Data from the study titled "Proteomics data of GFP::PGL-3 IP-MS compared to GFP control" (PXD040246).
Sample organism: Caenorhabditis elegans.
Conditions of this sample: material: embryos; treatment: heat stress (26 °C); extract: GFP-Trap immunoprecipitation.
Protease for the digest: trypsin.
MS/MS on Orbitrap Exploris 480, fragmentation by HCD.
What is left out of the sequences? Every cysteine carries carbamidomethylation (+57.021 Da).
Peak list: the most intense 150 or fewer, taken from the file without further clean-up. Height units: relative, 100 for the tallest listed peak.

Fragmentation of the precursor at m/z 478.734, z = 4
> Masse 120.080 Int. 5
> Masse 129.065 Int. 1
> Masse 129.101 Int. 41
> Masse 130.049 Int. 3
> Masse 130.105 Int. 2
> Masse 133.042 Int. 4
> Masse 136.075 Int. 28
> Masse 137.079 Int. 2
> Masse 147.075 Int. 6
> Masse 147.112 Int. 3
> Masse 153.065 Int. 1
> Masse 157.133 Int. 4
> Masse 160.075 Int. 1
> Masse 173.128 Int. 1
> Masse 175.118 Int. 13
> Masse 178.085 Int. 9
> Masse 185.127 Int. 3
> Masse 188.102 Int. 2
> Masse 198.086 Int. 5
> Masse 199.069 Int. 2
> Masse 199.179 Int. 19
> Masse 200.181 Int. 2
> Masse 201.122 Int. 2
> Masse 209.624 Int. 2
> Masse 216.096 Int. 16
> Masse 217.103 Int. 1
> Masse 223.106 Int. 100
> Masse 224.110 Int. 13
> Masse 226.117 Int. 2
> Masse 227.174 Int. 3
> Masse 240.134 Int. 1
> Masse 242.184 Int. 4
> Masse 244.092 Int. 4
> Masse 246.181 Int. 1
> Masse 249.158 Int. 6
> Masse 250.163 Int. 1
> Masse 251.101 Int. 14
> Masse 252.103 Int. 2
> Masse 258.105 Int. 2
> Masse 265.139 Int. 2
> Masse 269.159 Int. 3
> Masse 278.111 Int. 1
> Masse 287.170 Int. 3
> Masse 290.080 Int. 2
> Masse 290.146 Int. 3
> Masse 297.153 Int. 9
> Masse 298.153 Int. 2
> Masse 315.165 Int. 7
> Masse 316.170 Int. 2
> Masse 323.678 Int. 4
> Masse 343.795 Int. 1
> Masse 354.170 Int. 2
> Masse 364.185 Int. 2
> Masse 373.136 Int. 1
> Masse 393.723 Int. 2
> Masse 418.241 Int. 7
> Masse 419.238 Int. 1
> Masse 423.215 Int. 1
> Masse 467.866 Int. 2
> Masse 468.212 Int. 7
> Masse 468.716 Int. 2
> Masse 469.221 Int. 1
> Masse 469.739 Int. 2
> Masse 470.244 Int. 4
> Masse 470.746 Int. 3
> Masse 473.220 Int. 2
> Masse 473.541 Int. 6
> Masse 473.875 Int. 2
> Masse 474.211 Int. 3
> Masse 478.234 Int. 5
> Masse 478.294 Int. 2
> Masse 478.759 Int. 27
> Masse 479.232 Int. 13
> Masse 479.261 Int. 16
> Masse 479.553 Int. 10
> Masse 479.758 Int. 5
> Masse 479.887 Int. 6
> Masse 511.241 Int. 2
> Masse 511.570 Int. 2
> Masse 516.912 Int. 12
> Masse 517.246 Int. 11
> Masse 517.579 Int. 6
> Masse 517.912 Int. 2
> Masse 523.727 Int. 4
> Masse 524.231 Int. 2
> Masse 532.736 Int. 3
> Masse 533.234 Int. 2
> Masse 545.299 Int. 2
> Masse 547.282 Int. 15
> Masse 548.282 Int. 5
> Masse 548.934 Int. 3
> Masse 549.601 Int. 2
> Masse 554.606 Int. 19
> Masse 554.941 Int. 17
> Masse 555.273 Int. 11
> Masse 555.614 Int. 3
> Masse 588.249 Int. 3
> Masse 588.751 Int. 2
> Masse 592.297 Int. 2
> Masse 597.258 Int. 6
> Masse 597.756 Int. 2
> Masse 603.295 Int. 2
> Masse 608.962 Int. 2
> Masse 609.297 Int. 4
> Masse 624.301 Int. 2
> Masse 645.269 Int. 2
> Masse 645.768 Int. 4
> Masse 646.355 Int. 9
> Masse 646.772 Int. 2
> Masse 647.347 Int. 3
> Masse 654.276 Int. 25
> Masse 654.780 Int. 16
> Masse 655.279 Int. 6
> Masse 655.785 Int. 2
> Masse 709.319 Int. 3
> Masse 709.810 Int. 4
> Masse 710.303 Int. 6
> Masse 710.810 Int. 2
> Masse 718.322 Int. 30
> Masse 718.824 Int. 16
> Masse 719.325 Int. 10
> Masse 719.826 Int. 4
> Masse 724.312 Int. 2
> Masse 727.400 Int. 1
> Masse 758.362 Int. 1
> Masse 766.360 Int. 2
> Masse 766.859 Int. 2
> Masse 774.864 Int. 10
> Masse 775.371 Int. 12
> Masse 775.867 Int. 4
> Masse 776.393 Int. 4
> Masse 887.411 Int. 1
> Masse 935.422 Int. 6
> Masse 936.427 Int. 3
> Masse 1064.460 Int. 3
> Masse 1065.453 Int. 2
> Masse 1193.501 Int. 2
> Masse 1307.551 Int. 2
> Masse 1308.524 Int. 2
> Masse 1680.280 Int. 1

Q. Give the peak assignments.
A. y1+ +R 175.118, y2+ +D 290.146, y3+ +K 418.241, y3++ 209.624, y4+ +E 547.282, y5+ +V 646.355, y5++ 323.678, y7+ +CE 935.422, y7++ 468.212, y8+ +E 1064.460, y8++ 532.736, y9+ +E 1193.501, y9++ 597.258, y10+ +N 1307.551, y10++ 654.276, y11++ +K 718.322, y12++ +L 774.864, y12+++ 516.912, y13+++ +L 554.606, y14+++ +Y 608.962, b2+ +SY 251.101, b3+ +L 364.185, y4-H2O++ 265.139, y5-NH3++ 315.165, y6-NH3+ 758.362, y8-H2O++ 523.727, y9-H2O++ 588.249, y10-H2O++ 645.269, y10-NH3++ 645.768, y11-H2O++ 709.319, y11-NH3++ 709.810, y12-NH3++ 766.360, a2+ 223.106, int(LL-CO) 199.179, int(NE-CO) 216.096, int(LL) 227.174, int(LK) 242.184, int(NE) 244.092, int(EC) 290.080, int(NEE) 373.136, C(cam) immonium 133.042, Y immonium 136.075, Y immonium 13C 137.079, int(LL-CO) 13C 200.181, a2+ 13C 224.110, b2+ 13C 252.103, y7++ 13C 468.716, y7++ 13C2 469.221, y12+++ 13C 517.246, y12+++ 13C2 517.579, y12+++ 13C3 517.912, y8-H2O++ 13C 524.231, y8++ 13C 533.234, y4+ 13C 548.282, y13+++ 13C 554.941, y13+++ 13C2 555.273, y9-H2O++ 13C 588.751, y9++ 13C 597.756, y10++ 13C 654.780, y10++ 13C2 655.279, y10++ 13C3 655.785, y11++ 13C 718.824, y11++ 13C2 719.325, y11++ 13C3 719.826, y12-NH3++ 13C 766.859, y12++ 13C 775.371, y12++ 13C2 775.867, y7+ 13C 936.427

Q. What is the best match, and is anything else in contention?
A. SYLLKNEECEVEKDR 0.99

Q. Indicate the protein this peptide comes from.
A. Vitellogenin-4 (vit-4, P18947), residues 1466 to 1480.

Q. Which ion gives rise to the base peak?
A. The peak at m/z 223.106 is a2+: the first 2 residues (SY), charge 1+, minus CO.

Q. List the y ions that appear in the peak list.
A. y1, y2, y3, y4, y5, y7, y8, y9, y10, y11, y12, y13 and y14.